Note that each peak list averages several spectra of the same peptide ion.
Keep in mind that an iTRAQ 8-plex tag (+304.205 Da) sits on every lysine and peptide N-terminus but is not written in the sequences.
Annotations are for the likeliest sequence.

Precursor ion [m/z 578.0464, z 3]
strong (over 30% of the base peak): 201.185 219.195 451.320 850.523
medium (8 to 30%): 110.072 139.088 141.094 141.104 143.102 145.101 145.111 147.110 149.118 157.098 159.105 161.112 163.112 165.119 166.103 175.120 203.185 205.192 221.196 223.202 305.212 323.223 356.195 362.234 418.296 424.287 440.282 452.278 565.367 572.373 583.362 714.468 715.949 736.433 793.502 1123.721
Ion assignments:
451.320,y1 +K
452.278,b1 +F
565.367,b2 +I
736.433,b4 +NG
424.287,a1
572.373,parent-NH3 3+
305.212,whole tag
Call: FINGLKK [0.90]
PTMs: only the fixed ones; Calculated monoisotopic mass: 1731.1175 Da; Explained intensity: 16%; Protein: Large ribosomal subunit protein bL20 (rplT, P0A7L3); Organism: Escherichia coli

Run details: Taxon: Escherichia coli. Fragmentation | HCD.